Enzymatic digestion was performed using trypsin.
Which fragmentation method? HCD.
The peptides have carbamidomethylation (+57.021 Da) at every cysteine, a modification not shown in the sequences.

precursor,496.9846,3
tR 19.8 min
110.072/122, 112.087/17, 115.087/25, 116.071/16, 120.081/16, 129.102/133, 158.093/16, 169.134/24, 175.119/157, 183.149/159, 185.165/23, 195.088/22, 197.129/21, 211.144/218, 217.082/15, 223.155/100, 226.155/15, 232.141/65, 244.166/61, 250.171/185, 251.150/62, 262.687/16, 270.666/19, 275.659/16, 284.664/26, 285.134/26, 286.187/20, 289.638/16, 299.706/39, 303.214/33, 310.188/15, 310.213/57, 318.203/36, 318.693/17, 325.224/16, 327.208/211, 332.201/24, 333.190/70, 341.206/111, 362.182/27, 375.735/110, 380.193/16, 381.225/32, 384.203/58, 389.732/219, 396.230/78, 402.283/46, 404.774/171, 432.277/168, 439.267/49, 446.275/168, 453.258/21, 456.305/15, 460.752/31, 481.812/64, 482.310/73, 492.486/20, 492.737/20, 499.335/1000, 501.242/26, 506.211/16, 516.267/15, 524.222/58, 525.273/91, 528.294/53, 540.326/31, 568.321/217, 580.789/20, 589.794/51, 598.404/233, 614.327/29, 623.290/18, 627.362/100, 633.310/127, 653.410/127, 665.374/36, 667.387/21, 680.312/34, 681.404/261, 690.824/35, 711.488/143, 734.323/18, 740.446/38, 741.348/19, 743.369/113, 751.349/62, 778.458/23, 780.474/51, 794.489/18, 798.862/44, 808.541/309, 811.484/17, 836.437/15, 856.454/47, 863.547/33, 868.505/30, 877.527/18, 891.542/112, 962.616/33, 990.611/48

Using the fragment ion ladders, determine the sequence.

The precursor ion at m/z 496.9846 carries charge 3+, so its neutral mass is 1487.932 Da.

y fragments, read from the C-terminus, starting with one water and one proton (19.018):
y1 175.119: +156.101 = R
y2 303.214: +128.095 = K
y3 402.283: +99.069 = V
y4 499.335: +97.052 = P
y5 598.404: +99.069 = V
y6 711.488: +113.084 = L/I
y7 808.541: +97.053 = P
Between the last y ion and the whole peptide (MH+): 680.40 = a gap, not read here

b series | from N-terminus | start H+ (1.007):
b? 568.321: +567.314 = a gap, not read here
b? 681.404: +113.083 = L/I
b? 778.458: +97.054 = P
b? 891.542: +113.084 = L/I
b? 990.611: +99.069 = V

These steps get as far as <567.314>LPLVPVKR, leaving the gaps open. Read L as L or I.

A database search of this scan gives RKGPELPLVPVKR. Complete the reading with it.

RKGPE accounts for the 567.314 gap (calc. 567.313).
Peptide mass: 1487.930 Da (calculated).

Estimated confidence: high, 99%
Ion assignments: 499.335 is y4, 808.541 is y7, 681.404 is b6, 598.404 is y5, 389.732 is b7^2, 211.144 is internal-LP, 568.321 is b5, 250.171 is y4^2, 404.774 is y7^2, 446.275 is b8^2, 183.149 is internal-LP-CO, 175.119 is y1, 711.488 is y6, 653.410 is a6, 891.542 is b8, 341.206 is b6^2, 482.310 is y4-NH3, 310.213 is internal-PLV, 990.611 is b9, 402.283 is y3, 299.706 is y5^2, 863.547 is a8, 962.616 is a9, 303.214 is y2, 540.326 is a5, 284.664 is b5^2, 169.134 is internal-VP-CO, 332.201 is b6-H2O^2, 778.458 is b7, 197.129 is internal-VP, 286.187 is y2-NH3, 112.087 is imm. R-NH3, 275.659 is b5-H2O^2, 325.224 is internal-PVK, 158.093 is y1-NH3